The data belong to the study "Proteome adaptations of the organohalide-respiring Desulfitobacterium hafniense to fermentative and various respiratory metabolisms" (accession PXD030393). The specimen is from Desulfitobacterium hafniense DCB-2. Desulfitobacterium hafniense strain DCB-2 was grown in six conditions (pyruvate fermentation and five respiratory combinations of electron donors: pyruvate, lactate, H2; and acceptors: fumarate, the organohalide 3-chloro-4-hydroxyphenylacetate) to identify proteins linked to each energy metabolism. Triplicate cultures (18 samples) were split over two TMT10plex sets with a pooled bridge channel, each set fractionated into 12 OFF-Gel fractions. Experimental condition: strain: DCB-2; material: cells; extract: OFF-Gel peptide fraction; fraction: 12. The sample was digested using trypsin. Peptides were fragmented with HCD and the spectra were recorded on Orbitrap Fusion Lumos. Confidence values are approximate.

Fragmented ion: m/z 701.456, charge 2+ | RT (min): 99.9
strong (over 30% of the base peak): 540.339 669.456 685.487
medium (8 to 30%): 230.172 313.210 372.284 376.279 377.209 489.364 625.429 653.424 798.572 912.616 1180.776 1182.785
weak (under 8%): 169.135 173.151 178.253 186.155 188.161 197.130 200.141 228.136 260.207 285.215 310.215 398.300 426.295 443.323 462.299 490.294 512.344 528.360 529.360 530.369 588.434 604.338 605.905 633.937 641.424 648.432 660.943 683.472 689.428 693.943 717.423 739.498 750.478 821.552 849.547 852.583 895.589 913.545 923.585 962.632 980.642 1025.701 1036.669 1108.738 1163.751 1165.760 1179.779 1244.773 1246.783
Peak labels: y1 +K[+229.1629] at 376.279, y2 +L at 489.364, y3 +V at 588.434, y4 +P at 685.487, y5 +L at 798.572, y6 +N at 912.616, y7 +I at 1025.701, b1 +[+229.1629]-M[+15.9949] at 377.209, b2 +I at 490.294, b3 +N at 604.338, b4 +L at 717.423, b6 +PV at 913.545, y6-NH3 at 895.589, b2-CH4SO at 426.295, b3-CH4SO at 540.339, b4-CH4SO at 653.424, b5-CH4SO at 750.478, b6-CH4SO at 849.547, b7-CH4SO at 962.632, a2 at 462.299, a4 at 689.428, prec-CH4SO++ at 669.456, internal LPV at 310.215, intact tag at 230.172
ID: [+229.1629]-M[+15.9949]INLPVLK[+229.1629]
ID confidence: confident
Modifications: a TMT 6/10/11-plex tag on the N-terminus, oxidation on M1 and a TMT 6/10/11-plex tag on K8; Backbone bonds with an ion: 7 of 7; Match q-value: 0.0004; From protein: Extracellular solute-binding protein family 5 (Dhaf_0331, B8G0X9); Protein's organism: Desulfitobacterium hafniense; Precursor neutral mass: 1400.897 Da; Order not fixed by the main ion series: none